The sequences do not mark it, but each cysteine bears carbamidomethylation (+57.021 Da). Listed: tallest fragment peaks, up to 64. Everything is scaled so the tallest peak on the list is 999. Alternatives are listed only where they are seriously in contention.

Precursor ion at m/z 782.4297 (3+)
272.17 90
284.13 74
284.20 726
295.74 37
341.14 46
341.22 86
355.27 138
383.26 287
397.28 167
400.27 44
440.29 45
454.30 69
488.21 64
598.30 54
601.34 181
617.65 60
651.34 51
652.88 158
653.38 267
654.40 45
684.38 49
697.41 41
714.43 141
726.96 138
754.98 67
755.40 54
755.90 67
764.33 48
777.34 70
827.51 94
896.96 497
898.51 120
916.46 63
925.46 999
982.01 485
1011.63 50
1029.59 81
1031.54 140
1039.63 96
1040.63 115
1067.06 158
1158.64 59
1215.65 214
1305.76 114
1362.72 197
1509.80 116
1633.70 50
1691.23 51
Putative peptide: VLAVLGPGEFFGEMAIISNKPR, 99%
Share of listed intensity explained: 73%
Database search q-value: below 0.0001
Order not shown by the fragments: V1-L2, P7-E9, M14-A15, S18-N19, P21-R22
Peak assignments:
272.17 → y2
400.27 → y3
601.34 → y5
714.43 → y6
827.51 → y7
1029.59 → y9
1158.64 → y10
1215.65 → y11
1362.72 → y12
1509.80 → y13
755.40 → y13^2+
896.96 → y16^2+
925.46 → y17^2+
982.01 → y18^2+
1031.54 → y19^2+
1067.06 → y20^2+
284.20 → b3
383.26 → b4
697.41 → y6-NH3
916.46 → y17-H2O^2+
355.27 → a4
284.13 → internal PGE
341.14 → internal GPGE
341.22 → internal AVLG
397.28 → internal LAVL

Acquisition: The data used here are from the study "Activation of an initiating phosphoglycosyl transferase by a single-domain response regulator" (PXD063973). The specimen is from Myxococcus xanthus DK 1622. Proteins were cut into peptides with trypsin. These are HCD spectra acquired on Orbitrap Exploris 480.